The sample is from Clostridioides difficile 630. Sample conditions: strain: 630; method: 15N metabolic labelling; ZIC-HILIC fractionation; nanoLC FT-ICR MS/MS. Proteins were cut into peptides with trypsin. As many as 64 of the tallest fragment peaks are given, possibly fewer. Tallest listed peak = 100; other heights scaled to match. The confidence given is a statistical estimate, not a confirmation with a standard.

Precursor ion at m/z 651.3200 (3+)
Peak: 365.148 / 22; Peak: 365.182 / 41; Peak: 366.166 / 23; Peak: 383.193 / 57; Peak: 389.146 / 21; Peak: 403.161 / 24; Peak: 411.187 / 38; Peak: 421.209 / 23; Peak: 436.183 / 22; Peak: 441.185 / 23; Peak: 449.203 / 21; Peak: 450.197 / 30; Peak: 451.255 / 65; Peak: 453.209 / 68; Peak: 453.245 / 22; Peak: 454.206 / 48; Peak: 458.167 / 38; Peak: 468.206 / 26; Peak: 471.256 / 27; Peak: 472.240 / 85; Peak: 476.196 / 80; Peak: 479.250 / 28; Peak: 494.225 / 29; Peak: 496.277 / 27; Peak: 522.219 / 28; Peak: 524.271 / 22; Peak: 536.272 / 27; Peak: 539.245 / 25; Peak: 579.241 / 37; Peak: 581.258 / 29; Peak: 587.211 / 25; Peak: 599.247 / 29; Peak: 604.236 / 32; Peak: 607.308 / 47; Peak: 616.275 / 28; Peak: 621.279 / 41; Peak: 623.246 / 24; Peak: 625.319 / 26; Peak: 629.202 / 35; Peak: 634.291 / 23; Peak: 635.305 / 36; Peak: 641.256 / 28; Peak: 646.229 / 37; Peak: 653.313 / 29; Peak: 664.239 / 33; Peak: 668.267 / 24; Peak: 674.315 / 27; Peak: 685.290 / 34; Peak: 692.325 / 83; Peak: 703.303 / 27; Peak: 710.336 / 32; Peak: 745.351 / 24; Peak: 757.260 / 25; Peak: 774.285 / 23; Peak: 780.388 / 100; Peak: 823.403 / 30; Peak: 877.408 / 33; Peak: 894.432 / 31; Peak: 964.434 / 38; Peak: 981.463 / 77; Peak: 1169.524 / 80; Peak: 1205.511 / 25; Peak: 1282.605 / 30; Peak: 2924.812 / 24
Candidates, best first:
  LEIANELGMSNYQQVDK | very likely, 90%
Mods: none
Calculated monoisotopic mass: 1950.9357 Da
Bond coverage: 5 of 16
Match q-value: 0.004
Observed mass: 1950.938 Da
Assignments: y6 at 780.388 | y4-NH3 at 472.240 | y10 at 1169.524 | y8 at 981.463 | y8-NH3 at 964.434 | y7-NH3 at 877.408 | y7 at 894.432 | y11 at 1282.605 | b6-NH3 at 653.313 | y4-H2O at 471.256 | internal SNY at 365.148 | b5-NH3 at 524.271